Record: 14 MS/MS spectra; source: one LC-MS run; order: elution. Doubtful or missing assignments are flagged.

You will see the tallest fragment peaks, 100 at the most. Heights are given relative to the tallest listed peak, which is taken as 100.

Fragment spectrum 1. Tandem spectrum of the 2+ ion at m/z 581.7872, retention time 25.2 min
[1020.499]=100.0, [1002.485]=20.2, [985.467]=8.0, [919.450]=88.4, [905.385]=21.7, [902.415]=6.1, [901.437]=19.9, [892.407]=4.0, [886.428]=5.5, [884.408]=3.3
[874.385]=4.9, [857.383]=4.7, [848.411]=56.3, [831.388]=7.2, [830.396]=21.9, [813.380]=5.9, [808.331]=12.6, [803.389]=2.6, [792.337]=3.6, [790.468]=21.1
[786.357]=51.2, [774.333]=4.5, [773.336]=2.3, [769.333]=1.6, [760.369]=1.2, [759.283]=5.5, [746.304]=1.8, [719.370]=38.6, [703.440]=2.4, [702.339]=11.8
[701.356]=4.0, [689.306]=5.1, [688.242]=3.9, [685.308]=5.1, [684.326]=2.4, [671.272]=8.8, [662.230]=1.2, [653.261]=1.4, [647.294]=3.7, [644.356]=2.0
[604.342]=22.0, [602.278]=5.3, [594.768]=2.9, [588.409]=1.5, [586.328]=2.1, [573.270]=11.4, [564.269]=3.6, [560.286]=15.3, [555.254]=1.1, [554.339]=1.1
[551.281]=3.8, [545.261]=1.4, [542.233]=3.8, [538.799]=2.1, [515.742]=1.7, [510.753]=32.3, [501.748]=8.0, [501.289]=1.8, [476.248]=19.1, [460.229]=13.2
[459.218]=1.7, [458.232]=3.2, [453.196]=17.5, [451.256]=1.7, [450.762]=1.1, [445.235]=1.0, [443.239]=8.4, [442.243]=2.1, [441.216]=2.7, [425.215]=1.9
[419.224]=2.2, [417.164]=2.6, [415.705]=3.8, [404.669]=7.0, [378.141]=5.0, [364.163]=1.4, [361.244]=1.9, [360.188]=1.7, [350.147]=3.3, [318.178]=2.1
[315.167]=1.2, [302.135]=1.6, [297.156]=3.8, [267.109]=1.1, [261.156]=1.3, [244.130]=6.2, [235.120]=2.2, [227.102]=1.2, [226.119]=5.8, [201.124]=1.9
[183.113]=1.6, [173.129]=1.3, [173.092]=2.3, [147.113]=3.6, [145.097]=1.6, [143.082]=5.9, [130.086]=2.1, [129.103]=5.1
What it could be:
1. [+43.0058]-VTAEDKGTGNK (leaning)
What each peak is:
147.113  y1
261.156  y2
318.178  y3
419.224  y4
476.248  y5
604.342  y6
719.370  y7
360.188  y7^2
848.411  y8
919.450  y9
460.229  y9^2
1020.499  y10
510.753  y10^2
143.082  b1
244.130  b2
315.167  b3
902.415  b9
129.103  y1-18
130.086  y1-17
458.232  y5-18
459.218  y5-17
586.328  y6-18
701.356  y7-18
702.339  y7-17
830.396  y8-18
831.388  y8-17
415.705  y8-18^2
901.437  y9-18
1002.485  y10-18
501.748  y10-18^2
226.119  b2-18
297.156  b3-18
364.163  b7-17^2
884.408  b9-18
145.097  internal TA-28
173.092  internal TA
302.135  internal TAE
417.164  internal TAED

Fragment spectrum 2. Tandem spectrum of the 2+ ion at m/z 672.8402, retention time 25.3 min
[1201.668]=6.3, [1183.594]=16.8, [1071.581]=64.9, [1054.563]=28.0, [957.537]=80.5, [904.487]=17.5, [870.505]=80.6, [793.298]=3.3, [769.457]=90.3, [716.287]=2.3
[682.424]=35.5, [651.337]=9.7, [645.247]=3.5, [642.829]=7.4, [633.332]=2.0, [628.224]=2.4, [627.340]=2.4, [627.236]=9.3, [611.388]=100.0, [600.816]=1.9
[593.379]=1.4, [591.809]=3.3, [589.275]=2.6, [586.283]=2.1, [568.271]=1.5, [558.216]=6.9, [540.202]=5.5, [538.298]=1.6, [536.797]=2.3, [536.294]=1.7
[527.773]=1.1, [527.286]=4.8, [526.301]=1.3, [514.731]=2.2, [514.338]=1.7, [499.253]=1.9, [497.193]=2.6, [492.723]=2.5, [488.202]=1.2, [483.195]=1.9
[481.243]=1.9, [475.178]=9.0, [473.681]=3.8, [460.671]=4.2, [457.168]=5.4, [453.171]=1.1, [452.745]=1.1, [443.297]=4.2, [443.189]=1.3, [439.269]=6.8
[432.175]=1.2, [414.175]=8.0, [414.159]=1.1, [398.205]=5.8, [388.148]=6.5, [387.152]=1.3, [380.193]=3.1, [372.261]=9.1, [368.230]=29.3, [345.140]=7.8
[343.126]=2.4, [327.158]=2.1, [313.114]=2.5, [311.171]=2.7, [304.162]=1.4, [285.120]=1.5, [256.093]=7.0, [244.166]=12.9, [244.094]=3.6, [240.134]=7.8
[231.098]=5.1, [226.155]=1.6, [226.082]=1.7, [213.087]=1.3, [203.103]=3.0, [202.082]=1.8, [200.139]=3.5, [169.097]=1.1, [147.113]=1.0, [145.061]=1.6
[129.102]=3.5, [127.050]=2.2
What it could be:
1. [+43.0058]-TENSTSAPAAKPK (fairly confident)
What each peak is:
147.113  y1
244.166  y2
372.261  y3
443.297  y4
514.338  y5
611.388  y6
682.424  y7
769.457  y8
870.505  y9
957.537  y10
1071.581  y11
536.294  y11^2
600.816  y12^2
145.061  b1
388.148  b3
475.178  b4
129.102  y1-18
226.155  y2-18
1054.563  y11-17
527.286  y11-18^2
1183.594  y12-17
591.809  y12-18^2
256.093  b2-18
457.168  b4-18
558.216  b5-18
645.247  b6-18
716.287  b7-18
169.097  internal AP
200.139  internal AK
202.082  internal NS
226.082  internal EN-18
240.134  internal APA
244.094  internal EN
311.171  internal APAA
368.230  internal PAAK
432.175  internal ENST

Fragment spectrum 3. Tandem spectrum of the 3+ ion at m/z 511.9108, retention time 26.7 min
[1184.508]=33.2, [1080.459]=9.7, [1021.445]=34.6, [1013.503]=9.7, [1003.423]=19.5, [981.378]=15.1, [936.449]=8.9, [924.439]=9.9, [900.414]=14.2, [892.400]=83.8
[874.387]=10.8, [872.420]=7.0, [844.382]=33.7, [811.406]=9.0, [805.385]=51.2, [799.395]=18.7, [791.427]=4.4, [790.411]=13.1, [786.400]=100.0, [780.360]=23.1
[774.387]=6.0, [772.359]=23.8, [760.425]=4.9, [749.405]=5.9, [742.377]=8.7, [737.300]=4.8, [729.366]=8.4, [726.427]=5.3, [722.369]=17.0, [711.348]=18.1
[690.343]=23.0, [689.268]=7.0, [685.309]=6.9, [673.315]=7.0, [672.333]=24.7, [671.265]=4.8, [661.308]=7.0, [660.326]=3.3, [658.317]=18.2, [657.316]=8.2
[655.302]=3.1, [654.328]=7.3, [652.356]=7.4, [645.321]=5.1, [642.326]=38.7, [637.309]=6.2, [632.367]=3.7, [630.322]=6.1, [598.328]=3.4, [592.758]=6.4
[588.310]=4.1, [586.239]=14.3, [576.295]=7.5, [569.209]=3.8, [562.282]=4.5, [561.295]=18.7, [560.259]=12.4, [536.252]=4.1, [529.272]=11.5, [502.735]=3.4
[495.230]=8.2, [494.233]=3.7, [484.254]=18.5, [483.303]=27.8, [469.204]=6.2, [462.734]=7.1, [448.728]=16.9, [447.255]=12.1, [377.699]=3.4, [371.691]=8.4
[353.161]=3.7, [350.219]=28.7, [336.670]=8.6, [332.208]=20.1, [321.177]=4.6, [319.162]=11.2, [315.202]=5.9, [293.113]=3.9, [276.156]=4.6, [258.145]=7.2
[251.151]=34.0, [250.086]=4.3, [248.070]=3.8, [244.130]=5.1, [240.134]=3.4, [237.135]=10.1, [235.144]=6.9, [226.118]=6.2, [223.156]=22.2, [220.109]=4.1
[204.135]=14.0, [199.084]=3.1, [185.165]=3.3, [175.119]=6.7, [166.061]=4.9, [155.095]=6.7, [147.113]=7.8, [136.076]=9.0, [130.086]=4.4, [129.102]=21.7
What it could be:
1. HLVYESDQN[+0.9840]KDGK (leaning)
2. HLVYESDQ[+0.9840]NKDGK (doubtful)
What each peak is (best match):
147.113  y1
204.135  y2
319.162  y3
447.255  y4
562.282  y5
690.343  y6
892.400  y8
1021.445  y9
1184.508  y10
592.758  y10^2
251.151  b2
350.219  b3
642.326  b5
844.382  b7
129.102  y1-18
130.086  y1-17
672.333  y6-18
673.315  y6-17
336.670  y6-18^2
874.387  y8-18
332.208  b3-18
711.348  b6-18
685.309  b12-18^2
223.156  a2
244.130  internal N[+0.9840]K
293.113  internal YE
136.076  imm. Y

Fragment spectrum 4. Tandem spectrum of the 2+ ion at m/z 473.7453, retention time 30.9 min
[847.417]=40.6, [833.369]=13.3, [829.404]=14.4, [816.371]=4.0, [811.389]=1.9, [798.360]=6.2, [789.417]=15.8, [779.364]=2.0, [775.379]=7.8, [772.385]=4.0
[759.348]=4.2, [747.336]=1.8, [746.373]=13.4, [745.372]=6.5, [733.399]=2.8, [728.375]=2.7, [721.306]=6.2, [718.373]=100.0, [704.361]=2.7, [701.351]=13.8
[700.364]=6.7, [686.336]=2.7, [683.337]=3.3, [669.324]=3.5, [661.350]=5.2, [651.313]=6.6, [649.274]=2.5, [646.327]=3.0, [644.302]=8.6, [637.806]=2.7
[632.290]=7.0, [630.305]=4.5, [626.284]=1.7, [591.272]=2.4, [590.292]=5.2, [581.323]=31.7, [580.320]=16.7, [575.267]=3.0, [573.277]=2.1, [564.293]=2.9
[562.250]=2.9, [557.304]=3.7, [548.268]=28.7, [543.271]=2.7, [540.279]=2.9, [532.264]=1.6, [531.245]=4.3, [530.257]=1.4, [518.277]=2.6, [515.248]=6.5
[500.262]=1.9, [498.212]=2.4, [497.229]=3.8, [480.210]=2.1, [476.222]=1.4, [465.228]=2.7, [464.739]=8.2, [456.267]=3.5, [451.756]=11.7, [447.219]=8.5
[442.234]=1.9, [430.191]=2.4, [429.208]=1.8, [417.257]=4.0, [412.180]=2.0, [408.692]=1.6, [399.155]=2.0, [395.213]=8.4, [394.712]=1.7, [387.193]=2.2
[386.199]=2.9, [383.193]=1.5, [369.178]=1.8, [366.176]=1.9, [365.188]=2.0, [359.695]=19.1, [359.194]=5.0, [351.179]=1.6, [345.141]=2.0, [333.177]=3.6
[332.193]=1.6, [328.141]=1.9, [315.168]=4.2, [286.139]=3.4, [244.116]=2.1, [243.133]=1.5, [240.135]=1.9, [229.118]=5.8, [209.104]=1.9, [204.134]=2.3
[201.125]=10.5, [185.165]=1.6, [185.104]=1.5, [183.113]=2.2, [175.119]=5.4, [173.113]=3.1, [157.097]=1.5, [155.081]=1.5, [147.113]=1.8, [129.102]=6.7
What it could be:
1. VEGITNQ[+0.9840]GK (leaning)
2. VEGITN[+0.9840]QGK (doubtful)
What each peak is (best match):
147.113  y1
204.134  y2
333.177  y3
447.219  y4
548.268  y5
661.350  y6
718.373  y7
359.695  y7^2
847.417  y8
229.118  b2
286.139  b3
129.102  y1-18
315.168  y3-18
429.208  y4-18
430.191  y4-17
530.257  y5-18
531.245  y5-17
700.364  y7-18
701.351  y7-17
351.179  y7-17^2
829.404  y8-18
201.125  a2
464.739  p-18^2
465.228  p-17^2
345.141  internal TNQ[+0.9840]

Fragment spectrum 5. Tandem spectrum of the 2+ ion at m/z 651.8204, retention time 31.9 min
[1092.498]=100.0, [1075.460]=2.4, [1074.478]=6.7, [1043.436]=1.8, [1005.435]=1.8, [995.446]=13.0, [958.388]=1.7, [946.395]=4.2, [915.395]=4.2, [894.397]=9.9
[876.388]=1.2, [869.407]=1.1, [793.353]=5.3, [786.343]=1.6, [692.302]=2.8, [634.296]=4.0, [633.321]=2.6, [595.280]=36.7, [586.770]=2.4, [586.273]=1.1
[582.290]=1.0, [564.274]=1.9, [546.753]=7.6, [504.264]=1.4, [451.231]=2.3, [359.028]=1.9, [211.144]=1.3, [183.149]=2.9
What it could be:
1. LPPTTTC[+57.0215]QQQ[+0.9840]K (doubtful)
2. LPPTTTC[+57.0215]QQ[+0.9840]QK (doubtful)
3. LPPTTTC[+57.0215]Q[+0.9840]QQK (doubtful)
What each peak is (best match):
692.302  y5
793.353  y6
894.397  y7
995.446  y8
1092.498  y9
546.753  y9^2
595.280  y10^2
211.144  b2
876.388  y7-18
1074.478  y9-18
586.273  y10-18^2
586.770  y10-17^2
183.149  a2

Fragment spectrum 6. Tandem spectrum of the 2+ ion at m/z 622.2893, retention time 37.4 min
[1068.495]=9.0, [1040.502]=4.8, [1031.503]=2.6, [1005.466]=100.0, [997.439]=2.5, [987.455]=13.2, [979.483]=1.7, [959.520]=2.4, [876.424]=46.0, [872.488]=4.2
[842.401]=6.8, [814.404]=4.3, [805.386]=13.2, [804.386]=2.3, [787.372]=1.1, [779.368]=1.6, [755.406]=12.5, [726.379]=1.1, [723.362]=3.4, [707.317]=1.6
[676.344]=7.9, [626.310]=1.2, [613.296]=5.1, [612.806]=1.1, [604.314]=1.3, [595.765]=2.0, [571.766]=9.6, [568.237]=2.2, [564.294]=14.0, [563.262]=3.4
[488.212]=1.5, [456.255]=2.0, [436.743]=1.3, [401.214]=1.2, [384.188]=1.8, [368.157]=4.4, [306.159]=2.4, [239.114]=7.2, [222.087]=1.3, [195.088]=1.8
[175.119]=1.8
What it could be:
1. THEAQ[+0.9840]IQEMR (confident)
What each peak is:
175.119  y1
306.159  y2
563.262  y4
676.344  y5
805.386  y6
876.424  y7
1005.466  y8
571.766  y9^2
239.114  b2
368.157  b3
568.237  b5
787.372  y6-18
987.455  y8-18

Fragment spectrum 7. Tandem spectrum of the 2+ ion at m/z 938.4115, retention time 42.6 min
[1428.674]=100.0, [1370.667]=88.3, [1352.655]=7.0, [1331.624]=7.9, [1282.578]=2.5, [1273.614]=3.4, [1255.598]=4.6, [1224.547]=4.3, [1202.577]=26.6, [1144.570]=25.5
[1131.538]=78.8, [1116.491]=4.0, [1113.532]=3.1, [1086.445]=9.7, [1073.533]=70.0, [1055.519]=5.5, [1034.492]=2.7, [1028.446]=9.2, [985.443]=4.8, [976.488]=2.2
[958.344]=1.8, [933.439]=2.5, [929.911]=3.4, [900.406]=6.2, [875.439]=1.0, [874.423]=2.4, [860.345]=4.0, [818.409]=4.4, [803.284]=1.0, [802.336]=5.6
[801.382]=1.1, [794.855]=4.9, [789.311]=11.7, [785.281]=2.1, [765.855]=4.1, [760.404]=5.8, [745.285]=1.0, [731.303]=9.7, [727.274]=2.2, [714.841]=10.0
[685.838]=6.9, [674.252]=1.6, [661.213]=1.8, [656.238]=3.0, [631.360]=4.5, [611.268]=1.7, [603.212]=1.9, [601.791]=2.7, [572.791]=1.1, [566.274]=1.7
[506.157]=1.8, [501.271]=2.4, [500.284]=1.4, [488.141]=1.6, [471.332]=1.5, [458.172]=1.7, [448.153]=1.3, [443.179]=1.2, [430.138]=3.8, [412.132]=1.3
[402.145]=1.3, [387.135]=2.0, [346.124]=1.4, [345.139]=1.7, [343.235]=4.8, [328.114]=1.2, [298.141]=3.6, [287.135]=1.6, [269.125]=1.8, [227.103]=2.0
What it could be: no reliable match

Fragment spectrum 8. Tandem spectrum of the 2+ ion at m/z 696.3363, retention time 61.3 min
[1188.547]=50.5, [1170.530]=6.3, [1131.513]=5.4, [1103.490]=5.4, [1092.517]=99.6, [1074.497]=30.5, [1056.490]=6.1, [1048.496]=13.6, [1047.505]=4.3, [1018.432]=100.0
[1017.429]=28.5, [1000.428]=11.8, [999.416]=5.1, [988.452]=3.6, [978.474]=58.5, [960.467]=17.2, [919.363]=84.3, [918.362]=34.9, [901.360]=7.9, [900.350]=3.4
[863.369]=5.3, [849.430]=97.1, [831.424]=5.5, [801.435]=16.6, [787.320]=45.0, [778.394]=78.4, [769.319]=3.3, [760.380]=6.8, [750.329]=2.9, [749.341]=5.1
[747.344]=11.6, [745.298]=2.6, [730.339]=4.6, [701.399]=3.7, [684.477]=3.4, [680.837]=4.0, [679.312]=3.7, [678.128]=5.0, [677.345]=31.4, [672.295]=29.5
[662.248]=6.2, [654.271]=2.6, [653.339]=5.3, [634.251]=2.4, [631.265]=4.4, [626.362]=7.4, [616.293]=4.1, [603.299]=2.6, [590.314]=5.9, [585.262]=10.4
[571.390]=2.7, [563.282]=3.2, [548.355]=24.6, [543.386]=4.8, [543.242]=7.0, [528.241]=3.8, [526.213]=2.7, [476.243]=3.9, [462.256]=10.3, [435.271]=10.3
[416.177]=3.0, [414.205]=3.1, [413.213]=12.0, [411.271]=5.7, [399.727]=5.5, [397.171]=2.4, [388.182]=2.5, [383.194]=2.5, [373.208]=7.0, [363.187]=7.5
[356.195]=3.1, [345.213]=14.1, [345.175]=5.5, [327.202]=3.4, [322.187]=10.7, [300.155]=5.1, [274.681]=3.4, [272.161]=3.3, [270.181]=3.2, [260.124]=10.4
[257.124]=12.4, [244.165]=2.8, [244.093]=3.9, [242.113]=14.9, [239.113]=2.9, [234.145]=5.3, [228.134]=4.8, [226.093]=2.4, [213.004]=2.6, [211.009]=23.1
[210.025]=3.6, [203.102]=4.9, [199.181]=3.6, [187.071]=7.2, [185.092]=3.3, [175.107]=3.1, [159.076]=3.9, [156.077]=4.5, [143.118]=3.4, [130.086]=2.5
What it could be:
1. DALNQ[+0.9840]ATSQVESK (confident)
What each peak is:
234.145  y2
363.187  y3
462.256  y4
590.314  y5
677.345  y6
778.394  y7
849.430  y8
978.474  y9
1092.517  y10
603.299  y11^2
187.071  b2
300.155  b3
543.242  b5
130.086  y1-17
345.175  y3-18
760.380  y7-18
831.424  y8-18
960.467  y9-18
1074.497  y10-18
397.171  b4-17
526.213  b5-17
159.076  a2
272.161  a3
242.113  internal ATS-18
260.124  internal ATS
388.182  internal ATSQ
416.177  internal NQ[+0.9840]AT

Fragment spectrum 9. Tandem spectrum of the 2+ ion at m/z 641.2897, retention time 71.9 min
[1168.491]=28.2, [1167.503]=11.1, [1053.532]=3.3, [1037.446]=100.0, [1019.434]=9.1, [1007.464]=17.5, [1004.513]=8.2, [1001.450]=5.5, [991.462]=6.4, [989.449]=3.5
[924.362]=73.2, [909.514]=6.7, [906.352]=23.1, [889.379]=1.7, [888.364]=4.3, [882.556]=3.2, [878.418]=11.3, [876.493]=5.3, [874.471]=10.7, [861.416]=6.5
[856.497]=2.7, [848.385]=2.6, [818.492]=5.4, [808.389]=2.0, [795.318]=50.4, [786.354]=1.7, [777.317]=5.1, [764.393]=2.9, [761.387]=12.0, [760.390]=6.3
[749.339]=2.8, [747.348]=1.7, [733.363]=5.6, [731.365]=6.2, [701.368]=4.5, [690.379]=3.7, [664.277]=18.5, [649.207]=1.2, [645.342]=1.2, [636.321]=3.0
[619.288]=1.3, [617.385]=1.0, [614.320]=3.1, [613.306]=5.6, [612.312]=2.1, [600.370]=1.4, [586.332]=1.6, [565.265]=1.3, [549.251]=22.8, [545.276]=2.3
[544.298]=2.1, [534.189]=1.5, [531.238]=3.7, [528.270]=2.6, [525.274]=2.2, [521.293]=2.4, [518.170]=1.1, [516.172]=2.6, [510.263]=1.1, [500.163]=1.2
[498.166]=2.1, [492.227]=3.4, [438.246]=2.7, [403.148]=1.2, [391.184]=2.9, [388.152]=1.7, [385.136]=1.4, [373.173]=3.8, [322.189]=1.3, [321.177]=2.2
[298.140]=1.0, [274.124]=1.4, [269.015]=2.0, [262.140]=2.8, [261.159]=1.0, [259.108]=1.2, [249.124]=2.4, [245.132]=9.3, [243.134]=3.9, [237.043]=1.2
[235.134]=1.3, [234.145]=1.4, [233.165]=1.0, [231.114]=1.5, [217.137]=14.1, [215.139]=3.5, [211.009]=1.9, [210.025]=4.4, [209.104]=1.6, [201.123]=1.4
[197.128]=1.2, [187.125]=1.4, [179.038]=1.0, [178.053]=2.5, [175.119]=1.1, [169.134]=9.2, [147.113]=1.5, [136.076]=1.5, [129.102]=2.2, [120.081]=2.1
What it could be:
1. LMIEMDGTEN[+0.9840]K (confident)
What each peak is:
147.113  y1
262.140  y2
391.184  y3
492.227  y4
549.251  y5
664.277  y6
795.318  y7
924.362  y8
1037.446  y9
1168.491  y10
245.132  b2
129.102  y1-18
373.173  y3-18
531.238  y5-18
906.352  y8-18
1019.434  y9-18
217.137  a2
215.139  internal IE-28
243.134  internal IE
403.148  internal DGTE

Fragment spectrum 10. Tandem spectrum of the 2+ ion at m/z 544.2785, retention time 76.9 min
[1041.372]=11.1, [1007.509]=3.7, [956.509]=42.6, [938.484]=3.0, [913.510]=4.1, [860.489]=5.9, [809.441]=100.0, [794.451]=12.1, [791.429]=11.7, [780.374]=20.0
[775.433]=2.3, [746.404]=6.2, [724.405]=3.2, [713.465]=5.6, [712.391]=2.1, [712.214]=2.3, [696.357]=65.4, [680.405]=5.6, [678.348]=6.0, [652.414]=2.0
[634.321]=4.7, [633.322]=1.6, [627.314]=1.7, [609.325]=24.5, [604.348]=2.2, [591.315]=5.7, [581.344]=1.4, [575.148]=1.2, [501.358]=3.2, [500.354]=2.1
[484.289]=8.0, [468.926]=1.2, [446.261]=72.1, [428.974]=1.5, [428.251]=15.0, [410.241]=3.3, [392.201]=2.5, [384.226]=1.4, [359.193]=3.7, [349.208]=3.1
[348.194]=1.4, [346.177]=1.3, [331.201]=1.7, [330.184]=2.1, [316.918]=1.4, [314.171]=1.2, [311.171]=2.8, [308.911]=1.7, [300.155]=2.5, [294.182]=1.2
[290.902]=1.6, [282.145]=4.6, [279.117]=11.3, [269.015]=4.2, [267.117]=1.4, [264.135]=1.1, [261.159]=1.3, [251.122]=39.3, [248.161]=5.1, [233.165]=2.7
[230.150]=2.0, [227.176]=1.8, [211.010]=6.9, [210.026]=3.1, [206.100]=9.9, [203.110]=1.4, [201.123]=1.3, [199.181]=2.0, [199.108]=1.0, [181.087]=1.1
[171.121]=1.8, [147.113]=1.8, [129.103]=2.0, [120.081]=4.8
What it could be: unassigned

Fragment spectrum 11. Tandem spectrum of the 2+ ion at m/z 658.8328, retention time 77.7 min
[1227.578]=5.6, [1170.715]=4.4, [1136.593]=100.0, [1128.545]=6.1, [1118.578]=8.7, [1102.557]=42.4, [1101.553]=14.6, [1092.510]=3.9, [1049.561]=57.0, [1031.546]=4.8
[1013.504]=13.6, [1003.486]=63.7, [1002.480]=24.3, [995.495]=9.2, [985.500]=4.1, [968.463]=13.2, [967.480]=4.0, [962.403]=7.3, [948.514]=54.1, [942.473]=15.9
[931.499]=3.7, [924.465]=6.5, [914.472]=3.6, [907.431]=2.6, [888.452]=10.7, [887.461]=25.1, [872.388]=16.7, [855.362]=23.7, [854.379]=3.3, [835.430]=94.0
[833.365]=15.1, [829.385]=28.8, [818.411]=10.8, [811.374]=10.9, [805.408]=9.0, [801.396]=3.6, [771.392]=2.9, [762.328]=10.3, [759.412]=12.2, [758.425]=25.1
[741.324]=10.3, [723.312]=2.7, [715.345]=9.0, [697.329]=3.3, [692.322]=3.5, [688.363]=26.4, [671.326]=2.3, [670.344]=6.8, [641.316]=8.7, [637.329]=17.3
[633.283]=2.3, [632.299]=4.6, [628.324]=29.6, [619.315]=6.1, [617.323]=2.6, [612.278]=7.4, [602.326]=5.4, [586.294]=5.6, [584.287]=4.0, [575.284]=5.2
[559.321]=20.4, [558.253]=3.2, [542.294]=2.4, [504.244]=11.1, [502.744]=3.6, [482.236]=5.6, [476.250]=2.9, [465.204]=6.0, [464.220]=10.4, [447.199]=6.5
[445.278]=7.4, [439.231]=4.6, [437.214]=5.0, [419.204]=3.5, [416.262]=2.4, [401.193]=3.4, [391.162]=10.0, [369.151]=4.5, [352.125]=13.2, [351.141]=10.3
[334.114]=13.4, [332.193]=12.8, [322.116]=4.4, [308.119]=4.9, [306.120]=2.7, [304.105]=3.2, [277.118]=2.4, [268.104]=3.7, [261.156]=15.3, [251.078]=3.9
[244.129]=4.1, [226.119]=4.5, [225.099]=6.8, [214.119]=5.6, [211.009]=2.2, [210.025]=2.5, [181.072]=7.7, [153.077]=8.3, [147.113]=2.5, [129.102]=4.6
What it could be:
1. [+43.0058]-HSTIFENLANK (fairly confident)
What each peak is:
147.113  y1
261.156  y2
332.193  y3
445.278  y4
559.321  y5
688.363  y6
835.430  y7
948.514  y8
1049.561  y9
1136.593  y10
181.072  b1
268.104  b2
369.151  b3
482.236  b4
872.388  b7
129.102  y1-18
244.129  y2-17
542.294  y5-17
818.411  y7-17
1031.546  y9-18
1118.578  y10-18
351.141  b3-18
464.220  b4-18
854.379  b7-18
855.362  b7-17
153.077  a1
277.118  internal FE
391.162  internal FEN
504.244  internal IFEN

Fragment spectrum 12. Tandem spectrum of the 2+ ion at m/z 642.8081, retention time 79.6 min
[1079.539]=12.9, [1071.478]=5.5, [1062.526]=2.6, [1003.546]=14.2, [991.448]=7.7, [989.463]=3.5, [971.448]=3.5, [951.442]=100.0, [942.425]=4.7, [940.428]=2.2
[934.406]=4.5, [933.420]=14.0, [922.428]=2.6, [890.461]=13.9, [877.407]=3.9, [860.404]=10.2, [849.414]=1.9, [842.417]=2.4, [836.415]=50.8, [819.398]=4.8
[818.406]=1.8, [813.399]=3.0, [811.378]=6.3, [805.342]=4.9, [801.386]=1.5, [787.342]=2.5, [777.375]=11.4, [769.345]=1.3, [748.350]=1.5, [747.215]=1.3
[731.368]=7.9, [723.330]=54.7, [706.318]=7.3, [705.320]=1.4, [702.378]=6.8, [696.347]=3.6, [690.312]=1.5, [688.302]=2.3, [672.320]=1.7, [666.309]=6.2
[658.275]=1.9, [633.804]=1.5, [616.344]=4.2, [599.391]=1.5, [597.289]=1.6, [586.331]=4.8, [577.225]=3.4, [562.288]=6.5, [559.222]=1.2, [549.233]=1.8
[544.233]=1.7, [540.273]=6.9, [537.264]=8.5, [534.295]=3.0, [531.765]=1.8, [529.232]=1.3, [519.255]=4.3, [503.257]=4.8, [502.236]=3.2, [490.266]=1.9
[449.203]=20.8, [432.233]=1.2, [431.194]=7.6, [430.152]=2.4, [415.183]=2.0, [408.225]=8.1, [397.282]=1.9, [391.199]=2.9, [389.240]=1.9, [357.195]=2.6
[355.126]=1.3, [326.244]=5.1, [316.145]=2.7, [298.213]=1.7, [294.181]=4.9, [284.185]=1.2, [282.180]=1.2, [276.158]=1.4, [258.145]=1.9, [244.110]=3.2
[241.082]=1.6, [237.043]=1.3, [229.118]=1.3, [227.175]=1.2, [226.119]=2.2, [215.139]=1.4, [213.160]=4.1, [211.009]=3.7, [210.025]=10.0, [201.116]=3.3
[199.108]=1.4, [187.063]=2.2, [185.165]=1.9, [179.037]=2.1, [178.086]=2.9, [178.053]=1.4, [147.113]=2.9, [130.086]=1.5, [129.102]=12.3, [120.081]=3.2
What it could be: not identified

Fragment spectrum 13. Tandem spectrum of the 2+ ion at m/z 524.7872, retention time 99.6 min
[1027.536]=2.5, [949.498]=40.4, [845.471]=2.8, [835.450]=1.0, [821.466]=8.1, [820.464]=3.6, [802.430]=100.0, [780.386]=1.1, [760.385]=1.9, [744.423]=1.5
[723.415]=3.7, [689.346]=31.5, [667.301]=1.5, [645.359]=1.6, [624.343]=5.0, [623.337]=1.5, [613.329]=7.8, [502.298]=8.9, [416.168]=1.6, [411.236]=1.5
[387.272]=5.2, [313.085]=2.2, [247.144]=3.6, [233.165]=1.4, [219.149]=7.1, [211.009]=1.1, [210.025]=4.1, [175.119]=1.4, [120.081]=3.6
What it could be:
1. VFLEN[+0.9840]GQIK (doubtful)
2. VFLENGQ[+0.9840]IK (doubtful)
What each peak is (best match):
689.346  y6
802.430  y7
949.498  y8
247.144  b2
219.149  a2
120.081  imm. F

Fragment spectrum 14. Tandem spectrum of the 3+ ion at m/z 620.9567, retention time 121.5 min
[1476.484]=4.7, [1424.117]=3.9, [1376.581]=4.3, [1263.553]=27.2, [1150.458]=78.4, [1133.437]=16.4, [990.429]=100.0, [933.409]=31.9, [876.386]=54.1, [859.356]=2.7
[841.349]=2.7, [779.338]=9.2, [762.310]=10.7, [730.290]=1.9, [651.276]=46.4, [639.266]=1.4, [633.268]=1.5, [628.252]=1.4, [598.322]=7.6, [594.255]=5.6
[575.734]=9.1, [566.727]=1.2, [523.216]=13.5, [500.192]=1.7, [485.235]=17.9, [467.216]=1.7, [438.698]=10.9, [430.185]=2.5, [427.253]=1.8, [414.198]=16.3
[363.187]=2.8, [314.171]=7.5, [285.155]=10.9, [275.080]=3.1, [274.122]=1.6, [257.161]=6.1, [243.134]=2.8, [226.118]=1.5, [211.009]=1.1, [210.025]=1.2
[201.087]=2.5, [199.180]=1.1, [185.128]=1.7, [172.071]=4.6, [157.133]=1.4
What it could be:
1. [+43.0058]-GALEALLC[+57.0215]GGPQGAC[+57.0215]SEK (leaning)
What each peak is:
363.187  y3
523.216  y4
594.255  y5
651.276  y6
779.338  y7
876.386  y8
438.698  y8^2
933.409  y9
990.429  y10
1150.458  y11
575.734  y11^2
1263.553  y12
172.071  b2
285.155  b3
414.198  b4
485.235  b5
598.322  b6
633.268  y6-18
762.310  y7-17
859.356  y8-17
430.185  y8-17^2
1133.437  y11-17
566.727  y11-18^2
257.161  a3
157.133  internal AL-28
185.128  internal AL
201.087  internal EA
226.118  internal PQ
243.134  internal LE
274.122  internal LC[+57.0215]
275.080  internal C[+57.0215]GG
314.171  internal ALE
427.253  internal LEAL

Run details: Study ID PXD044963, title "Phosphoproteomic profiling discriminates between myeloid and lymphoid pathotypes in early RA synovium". The sample comes from Homo sapiens. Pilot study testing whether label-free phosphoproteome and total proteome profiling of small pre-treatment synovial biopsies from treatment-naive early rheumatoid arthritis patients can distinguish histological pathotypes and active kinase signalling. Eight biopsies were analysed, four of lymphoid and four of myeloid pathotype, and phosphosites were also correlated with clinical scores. Recorded for this sample: material: synovial tissue biopsy; clinical group: rheumatoid arthritis, lymphoid pathotype; treatment: none (treatment-naive); extract: total proteome. Cleaved with trypsin. Acquired on Q Exactive.